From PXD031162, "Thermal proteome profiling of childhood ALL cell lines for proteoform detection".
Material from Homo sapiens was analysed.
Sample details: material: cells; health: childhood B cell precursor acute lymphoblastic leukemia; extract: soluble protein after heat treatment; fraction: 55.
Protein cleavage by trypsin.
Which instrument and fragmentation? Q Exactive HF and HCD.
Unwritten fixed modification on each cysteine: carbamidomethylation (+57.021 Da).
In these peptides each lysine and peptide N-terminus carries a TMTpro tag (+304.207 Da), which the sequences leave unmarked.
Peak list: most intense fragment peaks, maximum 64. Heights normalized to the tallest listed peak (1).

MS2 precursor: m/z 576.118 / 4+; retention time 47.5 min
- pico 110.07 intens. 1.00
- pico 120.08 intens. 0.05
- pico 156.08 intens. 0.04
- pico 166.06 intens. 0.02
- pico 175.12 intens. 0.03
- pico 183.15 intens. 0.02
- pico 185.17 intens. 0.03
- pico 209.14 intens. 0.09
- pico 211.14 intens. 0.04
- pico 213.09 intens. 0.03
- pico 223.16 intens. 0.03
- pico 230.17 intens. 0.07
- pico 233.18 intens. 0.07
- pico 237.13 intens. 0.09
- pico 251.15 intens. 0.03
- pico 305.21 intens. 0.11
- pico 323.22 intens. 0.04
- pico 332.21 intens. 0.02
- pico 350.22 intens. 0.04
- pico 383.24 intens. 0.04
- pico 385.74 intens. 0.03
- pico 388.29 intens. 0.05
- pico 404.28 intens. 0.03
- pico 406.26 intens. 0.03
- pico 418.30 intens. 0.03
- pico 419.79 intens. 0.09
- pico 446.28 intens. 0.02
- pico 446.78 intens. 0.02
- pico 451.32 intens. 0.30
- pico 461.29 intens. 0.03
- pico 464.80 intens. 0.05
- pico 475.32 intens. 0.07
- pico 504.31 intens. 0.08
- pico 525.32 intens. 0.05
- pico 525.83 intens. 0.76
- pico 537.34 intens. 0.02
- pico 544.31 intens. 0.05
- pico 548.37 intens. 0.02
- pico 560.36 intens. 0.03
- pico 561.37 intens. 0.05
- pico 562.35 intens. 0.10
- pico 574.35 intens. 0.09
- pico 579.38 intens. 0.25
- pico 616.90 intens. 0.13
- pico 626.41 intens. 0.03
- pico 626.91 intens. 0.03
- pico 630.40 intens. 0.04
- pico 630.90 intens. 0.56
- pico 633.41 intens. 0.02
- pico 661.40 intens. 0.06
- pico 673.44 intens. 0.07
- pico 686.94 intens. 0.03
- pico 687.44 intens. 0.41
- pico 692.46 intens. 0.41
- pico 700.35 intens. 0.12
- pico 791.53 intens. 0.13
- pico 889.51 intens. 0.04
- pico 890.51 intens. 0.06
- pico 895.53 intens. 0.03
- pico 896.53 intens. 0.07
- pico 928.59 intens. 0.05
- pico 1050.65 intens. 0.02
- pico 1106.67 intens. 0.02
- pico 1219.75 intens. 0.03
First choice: TKPDPLIHVIQK (99%)
Modified residues: only the fixed ones | Molecular formula: C88[13C]21H184N20[15N]6O26 | Calculated monoisotopic mass: 2300.4402 Da | Explained intensity: 78% | From protein: Zinc finger protein 507 (ZNF507, Q8TCN5) | Residues: 39-50 | Order taken from the database: P3-D4
Ions assigned: 451.32 (y1); 579.38 (y2); 692.46 (y3); 791.53 (y4); 928.59 (y5); 464.80 (y5²⁺); 626.41 (y8²⁺); 406.26 (b1); 419.79 (b2²⁺); 1050.65 (b4); 525.83 (b4²⁺); 574.35 (b5²⁺); 630.90 (b6²⁺); 687.44 (b7²⁺); 504.31 (b8³⁺); 537.34 (b9³⁺); 561.37 (y2-H2O); 562.35 (y2-NH3); 183.15 (internal-PL-CO); 209.14 (internal-HV-CO); 211.14 (internal-PL); 213.09 (internal-PD); 223.16 (internal-IH-CO); 237.13 (internal-HV); 251.15 (internal-IH); 350.22 (internal-IHV); 461.29 (internal-PLIH); 560.36 (internal-PLIHV); 673.44 (internal-PLIHVI); 110.07 (Imm-H); 305.21 (tag ion); 626.91 (y8²⁺+i)